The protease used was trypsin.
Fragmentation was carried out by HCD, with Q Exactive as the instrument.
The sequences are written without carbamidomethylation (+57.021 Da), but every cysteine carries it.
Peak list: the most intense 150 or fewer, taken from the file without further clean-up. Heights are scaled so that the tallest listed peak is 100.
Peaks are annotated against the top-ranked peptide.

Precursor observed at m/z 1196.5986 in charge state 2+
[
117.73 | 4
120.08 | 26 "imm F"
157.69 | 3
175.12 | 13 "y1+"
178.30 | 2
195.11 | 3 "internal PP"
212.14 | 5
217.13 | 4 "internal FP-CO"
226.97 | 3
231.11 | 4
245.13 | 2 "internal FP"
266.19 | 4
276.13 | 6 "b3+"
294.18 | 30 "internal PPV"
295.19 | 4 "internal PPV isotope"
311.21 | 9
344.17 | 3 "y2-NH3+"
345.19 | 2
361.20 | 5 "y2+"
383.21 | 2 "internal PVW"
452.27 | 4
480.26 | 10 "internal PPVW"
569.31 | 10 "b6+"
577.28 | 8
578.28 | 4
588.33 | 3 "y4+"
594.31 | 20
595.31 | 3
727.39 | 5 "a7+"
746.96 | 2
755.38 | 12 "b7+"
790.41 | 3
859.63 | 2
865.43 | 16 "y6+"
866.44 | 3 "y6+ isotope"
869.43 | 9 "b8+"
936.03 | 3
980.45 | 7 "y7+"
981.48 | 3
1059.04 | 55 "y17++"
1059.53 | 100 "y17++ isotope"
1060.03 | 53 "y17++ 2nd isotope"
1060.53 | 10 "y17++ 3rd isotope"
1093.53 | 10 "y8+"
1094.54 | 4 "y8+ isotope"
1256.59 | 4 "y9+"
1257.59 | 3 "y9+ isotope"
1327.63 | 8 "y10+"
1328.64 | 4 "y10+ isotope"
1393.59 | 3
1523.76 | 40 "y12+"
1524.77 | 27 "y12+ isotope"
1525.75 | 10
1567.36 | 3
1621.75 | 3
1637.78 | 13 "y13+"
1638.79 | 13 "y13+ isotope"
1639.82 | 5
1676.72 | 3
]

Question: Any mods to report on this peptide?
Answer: The answer is no.

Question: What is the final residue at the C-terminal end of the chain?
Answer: Arginine (R).

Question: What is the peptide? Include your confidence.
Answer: GAFPPVWNPVAYLDYNNLWR - confident, 99%